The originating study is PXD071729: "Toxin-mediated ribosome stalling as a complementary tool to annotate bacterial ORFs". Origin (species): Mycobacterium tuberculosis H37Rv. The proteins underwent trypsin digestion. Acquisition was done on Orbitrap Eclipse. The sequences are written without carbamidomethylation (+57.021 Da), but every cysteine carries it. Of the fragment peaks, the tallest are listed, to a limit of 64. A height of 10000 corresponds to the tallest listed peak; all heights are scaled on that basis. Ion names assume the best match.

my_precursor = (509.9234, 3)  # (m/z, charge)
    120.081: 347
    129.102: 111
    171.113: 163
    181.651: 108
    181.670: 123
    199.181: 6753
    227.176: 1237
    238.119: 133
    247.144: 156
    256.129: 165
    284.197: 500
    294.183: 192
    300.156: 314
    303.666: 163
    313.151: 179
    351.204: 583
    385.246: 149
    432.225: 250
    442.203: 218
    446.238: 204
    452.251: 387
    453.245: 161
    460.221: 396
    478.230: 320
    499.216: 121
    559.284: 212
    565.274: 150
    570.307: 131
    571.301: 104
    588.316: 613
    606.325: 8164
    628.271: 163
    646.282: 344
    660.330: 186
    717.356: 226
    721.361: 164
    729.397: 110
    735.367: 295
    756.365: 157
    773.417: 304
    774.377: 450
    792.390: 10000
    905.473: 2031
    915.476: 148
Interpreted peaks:
- 446.238: y4
- 721.361: y6
- 660.330: y11^2
- 565.274: b5
- 120.081: imm. F
Best match: AHVEQLEFQAEAR
Estimated probability: 45%